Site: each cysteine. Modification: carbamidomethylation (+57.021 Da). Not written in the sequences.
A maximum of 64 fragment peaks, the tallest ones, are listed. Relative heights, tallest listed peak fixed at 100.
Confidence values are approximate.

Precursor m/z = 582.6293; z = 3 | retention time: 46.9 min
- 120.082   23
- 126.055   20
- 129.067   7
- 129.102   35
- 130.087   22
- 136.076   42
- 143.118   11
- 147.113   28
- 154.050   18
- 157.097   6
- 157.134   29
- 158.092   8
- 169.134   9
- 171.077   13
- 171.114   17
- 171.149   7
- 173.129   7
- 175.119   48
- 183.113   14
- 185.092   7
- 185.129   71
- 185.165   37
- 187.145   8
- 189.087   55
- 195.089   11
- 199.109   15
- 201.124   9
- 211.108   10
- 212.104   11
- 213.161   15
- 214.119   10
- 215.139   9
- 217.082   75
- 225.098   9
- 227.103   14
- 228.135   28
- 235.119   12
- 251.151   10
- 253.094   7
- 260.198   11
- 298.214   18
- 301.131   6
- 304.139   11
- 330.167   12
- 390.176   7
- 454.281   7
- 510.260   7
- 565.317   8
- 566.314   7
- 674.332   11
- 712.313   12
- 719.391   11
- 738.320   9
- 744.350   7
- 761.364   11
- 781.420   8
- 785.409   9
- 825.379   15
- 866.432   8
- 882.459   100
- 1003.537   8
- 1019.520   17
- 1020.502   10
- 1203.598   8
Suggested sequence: SEIVNPSHPSSWHLR
How sure: 0.99
Other possibilities: nothing close
Mods: none
Elemental formula: C77H116N24O23
Theoretical neutral mass: 1744.8645 Da
Error: +0.9 ppm
Bonds covered: 7 of 14
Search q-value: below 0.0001
Organism: Proteus mirabilis
Stretches of unproven order: S1-E2, V4-N5, P6-S7, S10-L14
Fragment ions:
882.459	y7
217.082	b2
189.087	a2
175.119	y1
1019.520	y8
330.167	b3
785.409	y6
158.092	y1-NH3
1203.598	y10
510.260	y8²⁺
Apparently also in the isolation window: IALVPTM(+15.99)GNLHQGHLK (3+), giving y1 147.113, b2 185.129, y2 260.198, b3 298.214, y4 454.281, y6 719.391, y9 1003.537

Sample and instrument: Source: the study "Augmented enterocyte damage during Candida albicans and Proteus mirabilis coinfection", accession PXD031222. The study covers Candida albicans and Proteus mirabilis HI4320. The sample: strain: HI4320; medium: KBM cell culture medium; treatment: none (unconditioned medium); time: 5 h. Proteins were subjected to digestion with trypsin. Spectrometer: Q Exactive HF.